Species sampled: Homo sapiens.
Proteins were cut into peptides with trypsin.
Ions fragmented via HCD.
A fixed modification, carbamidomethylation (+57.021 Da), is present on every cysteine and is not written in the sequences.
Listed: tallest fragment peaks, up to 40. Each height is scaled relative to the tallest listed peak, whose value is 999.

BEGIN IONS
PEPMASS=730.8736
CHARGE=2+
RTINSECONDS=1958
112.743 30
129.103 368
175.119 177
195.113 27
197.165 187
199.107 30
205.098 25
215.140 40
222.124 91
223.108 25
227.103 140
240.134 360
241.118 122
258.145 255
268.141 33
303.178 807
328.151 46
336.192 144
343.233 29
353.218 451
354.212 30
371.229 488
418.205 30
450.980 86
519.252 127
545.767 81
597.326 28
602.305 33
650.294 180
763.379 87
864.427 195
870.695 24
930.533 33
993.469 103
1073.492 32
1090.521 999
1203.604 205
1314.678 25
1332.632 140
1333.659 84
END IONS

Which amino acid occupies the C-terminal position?
R, arginine.

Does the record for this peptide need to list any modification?
No, none to report.

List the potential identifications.
KELPETLMTDGAR
Match probability: 99%
Other contenders: nothing close

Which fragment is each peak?
1090.52 -> y10; 303.18 -> y3; 371.23 -> b3; 353.22 -> b3-H2O; 240.13 -> b2-H2O; 258.15 -> b2; 1203.60 -> y11; 864.43 -> y8; 650.29 -> y6; 175.12 -> y1; 227.10 -> int PE; 519.25 -> y5; 241.12 -> b2-NH3; 993.47 -> y9; 763.38 -> y7; 545.77 -> y10++; 328.15 -> int PET; 215.14 -> int TL; 602.31 -> y11++; 1073.49 -> y10-NH3; 199.11 -> int PE-CO; 418.21 -> y4; 343.23 -> a3; 597.33 -> b5

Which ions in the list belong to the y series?
y1, y3, y4, y5, y6, y7, y8, y9, y10 and y11.